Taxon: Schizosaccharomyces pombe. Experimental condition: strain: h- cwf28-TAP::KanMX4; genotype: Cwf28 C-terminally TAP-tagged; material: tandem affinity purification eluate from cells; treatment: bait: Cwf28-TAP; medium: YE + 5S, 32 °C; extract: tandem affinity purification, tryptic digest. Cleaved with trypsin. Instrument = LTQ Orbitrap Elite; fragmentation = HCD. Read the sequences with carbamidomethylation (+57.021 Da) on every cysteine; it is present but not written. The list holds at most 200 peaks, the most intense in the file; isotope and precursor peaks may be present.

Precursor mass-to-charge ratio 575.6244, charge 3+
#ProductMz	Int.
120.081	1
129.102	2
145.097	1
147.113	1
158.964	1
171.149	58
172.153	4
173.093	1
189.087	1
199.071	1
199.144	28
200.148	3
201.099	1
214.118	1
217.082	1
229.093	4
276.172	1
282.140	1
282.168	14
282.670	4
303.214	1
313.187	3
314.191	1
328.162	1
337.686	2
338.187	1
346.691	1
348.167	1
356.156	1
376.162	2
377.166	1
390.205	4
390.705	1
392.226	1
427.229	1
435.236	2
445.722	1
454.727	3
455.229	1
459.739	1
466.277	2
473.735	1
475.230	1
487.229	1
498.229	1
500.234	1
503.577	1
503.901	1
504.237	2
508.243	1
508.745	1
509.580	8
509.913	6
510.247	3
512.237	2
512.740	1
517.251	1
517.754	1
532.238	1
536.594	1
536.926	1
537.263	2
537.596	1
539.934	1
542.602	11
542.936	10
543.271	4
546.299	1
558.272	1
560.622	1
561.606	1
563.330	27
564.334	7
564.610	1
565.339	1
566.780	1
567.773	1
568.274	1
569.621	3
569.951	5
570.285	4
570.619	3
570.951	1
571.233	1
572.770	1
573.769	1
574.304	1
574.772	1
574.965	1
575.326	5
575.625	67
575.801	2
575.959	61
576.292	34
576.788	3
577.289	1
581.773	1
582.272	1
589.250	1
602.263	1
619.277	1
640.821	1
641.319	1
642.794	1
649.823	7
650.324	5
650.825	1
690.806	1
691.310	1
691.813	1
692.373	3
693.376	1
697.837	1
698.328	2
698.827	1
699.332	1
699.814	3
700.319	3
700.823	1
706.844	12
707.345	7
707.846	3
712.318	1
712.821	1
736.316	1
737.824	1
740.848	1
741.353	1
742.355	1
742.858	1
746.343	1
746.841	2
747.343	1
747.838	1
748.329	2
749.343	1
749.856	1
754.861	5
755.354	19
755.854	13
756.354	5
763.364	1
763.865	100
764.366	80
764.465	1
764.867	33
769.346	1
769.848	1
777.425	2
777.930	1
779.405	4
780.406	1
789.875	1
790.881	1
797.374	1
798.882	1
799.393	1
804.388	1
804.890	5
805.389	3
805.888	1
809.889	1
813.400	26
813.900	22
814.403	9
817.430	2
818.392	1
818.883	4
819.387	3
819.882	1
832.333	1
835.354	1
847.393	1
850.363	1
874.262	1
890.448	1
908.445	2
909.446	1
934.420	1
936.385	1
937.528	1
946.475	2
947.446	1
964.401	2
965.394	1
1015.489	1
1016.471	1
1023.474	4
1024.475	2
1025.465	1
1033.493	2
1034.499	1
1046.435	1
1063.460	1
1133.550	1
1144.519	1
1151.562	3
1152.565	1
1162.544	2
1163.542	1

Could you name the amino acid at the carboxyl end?
K, lysine.

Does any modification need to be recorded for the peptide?
No, none.

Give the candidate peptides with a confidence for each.
VVNNFKDESEPYRK
Chance of being right: 99%

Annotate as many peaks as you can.
763.865 [y12++], 764.366 [y12++ isotope], 575.625 [precursor+++], 575.959 [precursor+++ isotope], 171.149 [a2+], 576.292 [precursor+++ 2nd isotope], 764.867 [y12++ 2nd isotope], 199.144 [b2+], 563.330 [y4+], 813.400 [y13++], 813.900 [y13++ isotope], 755.354 [y12-NH3++], 282.168 [y4++], 755.854 [y12-NH3++ isotope], 706.844 [y11++], 542.602 [y13+++], 542.936 [y13+++ isotope], 814.403 [y13++ 2nd isotope], 509.580 [y12+++], 707.345 [y11++ isotope], 649.823 [y10++], 564.334 [y4+ isotope], 509.913 [y12+++ isotope], 650.324 [y10++ isotope], 754.861 [y12-H2O++], 756.354 [y12-NH3++ 2nd isotope], 804.890 [y13-NH3++], 569.951 [precursor-NH3+++], 570.285 [precursor-NH3+++ isotope], 779.405 [y6+], 172.153 [a2+ isotope], 1023.474 [y8+], 390.205 [y6++], 543.271 [y13+++ 2nd isotope], 229.093 [int. NN], 282.670 [y4++ isotope], 805.389 [y13-NH3++ isotope], 510.247 [y12+++ 2nd isotope], 313.187 [b3+], 707.846 [y11++ 2nd isotope], 692.373 [y5+], 569.621 [precursor-H2O+++], 200.148 [b2+ isotope], 454.727 [y7++], 1151.562 [y9+], 570.619 [precursor-NH3+++ 2nd isotope], 1024.475 [y8+ isotope], 337.686 [y5-H2O++], 908.445 [y7+], 376.162 [int. NNF], 1162.544 [b10+], 1033.493 [b9+], 129.102 [y1-H2O+], 466.277 [y3+], 698.328 [y11-NH3++], 512.237 [y8++], 427.229 [b4+], 650.825 [y10++ 2nd isotope], 567.773 [y9-NH3++], 780.406 [y6+ isotope], 693.376 [y5+ isotope], 698.827 [y11-NH3++ isotope], 572.770 [b10-H2O++], 1034.499 [b9+ isotope], 805.888 [y13-NH3++ 2nd isotope], 1163.542 [b10+ isotope], 390.705 [y6++ isotope], 1015.489 [b9-H2O+], 214.118 [int. VN], 581.773 [b10++], 909.446 [y7+ isotope], 1152.565 [y9+ isotope], 517.251 [b9++], 697.837 [y11-H2O++], 455.229 [y7++ isotope], 565.339 [y4+ 2nd isotope], 445.722 [y7-H2O++], 147.113 [y1+], 546.299 [y4-NH3+], 338.187 [y5-H2O++ isotope], 804.388 [y13-H2O++], 189.087 [int. ES-CO], 217.082 [int. ES], 475.230 [int. VNNF], 1016.471 [b9-NH3+], 699.332 [y11-NH3++ 2nd isotope], 512.740 [y8++ isotope], 328.162 [int. VNN], 303.214 [y2+], 582.272 [b10++ isotope], 346.691 [y5++], 570.951 [precursor-NH3+++ 3rd isotope], 508.243 [b9-H2O++], 508.745 [b9-H2O++ isotope], 517.754 [b9++ isotope], 201.099 [int. NN-CO], 120.081 [Imm-F], 1133.550 [y9-H2O+], 276.172 [int. FK], 568.274 [y9-NH3++ isotope], 1144.519 [b10-H2O+], 789.875 [b13++], 199.071 [int. ES-H2O], 314.191 [b3+ isotope], 640.821 [y10-H2O++], 473.735 [b8++], 377.166 [int. NNF isotope], 641.319 [y10-H2O++ isotope]